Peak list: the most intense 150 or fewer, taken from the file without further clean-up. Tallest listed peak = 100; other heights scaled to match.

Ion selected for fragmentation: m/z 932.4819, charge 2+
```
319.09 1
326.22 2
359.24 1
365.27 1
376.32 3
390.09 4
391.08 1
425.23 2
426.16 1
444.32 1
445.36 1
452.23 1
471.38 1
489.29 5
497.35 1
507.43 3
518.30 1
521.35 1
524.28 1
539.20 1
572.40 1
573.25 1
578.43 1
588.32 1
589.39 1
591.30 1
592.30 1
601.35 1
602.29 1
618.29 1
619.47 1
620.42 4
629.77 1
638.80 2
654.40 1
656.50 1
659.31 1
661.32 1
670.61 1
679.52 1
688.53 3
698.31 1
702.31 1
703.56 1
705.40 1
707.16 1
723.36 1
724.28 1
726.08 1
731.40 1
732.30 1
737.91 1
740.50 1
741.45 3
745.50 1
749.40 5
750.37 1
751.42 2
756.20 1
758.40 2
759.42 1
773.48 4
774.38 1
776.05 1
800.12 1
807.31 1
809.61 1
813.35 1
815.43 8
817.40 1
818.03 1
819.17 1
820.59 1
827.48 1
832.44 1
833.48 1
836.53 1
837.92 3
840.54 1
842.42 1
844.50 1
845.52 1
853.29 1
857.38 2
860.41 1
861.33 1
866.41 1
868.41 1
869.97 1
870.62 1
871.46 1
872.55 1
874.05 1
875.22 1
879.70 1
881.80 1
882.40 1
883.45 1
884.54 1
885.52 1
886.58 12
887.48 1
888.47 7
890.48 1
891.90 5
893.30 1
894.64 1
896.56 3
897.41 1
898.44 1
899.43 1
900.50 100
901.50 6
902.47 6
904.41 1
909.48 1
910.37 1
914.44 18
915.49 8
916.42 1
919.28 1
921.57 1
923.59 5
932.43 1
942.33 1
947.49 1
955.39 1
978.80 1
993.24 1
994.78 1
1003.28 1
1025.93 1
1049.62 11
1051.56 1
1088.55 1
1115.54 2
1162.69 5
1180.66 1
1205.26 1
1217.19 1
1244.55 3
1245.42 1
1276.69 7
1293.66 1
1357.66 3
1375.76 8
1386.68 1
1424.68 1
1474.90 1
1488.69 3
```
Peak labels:
376.32,y(1)
390.09,b(3)
391.08,b(3) 13C
507.43,y(2)
620.42,y(3)
638.80,y(8)++
688.53,y(9)++
749.40,y(4)
750.37,y(4) 13C
773.48,y(11)++
815.43,b(7)
837.92,y(12)++
886.58,y(5)
887.48,y(5) 13C
923.59,parent-H2O++
1049.62,y(6)
1162.69,y(7)
1244.55,b(10)
1245.42,b(10) 13C
1276.69,y(8)
1357.66,b(11)
1375.76,y(9)
1488.69,b(12)
Likeliest peptide: (ac)-M(ox)EAVVNLYHELMK(tmt)
Estimated confidence: 0.99
Modified residues: acetylation on the N-terminus, oxidation on M1 and a TMT 6/10/11-plex tag on K13
Elemental formula: C80[13C]4H135N18[15N]O24S2
Calculated mass: 1862.9473 Da
Precursor mass error: +1.0 ppm
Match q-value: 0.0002
Source protein: Very long chain fatty acid elongase 1 (Elovl1, Q9JLJ5)
Protein positions: 1-13
Taxon: Mus musculus
Observed mass: 1862.949 Da

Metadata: The sample was prepared from Mus musculus. Digestion: trypsin. Fragmentation type: CID. Fragments were measured at unit resolution, so match them within 0.5 m/z.